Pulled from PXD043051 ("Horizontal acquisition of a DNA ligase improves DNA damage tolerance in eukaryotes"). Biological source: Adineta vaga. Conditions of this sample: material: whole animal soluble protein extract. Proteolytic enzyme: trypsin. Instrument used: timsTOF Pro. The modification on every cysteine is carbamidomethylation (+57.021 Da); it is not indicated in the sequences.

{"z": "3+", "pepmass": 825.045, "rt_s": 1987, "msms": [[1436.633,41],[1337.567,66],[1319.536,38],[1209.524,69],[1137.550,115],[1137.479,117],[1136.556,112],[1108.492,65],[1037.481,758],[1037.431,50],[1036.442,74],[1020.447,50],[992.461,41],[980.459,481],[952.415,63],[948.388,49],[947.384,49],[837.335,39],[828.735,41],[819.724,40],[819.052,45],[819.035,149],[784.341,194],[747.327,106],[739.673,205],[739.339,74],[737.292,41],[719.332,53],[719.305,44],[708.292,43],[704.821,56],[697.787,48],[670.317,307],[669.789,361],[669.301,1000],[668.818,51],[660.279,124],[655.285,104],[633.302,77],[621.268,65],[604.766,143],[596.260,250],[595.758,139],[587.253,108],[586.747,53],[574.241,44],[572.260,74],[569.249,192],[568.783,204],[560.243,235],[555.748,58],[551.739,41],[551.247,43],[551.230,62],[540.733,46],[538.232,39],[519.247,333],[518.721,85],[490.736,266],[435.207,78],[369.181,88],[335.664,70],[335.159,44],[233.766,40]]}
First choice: none found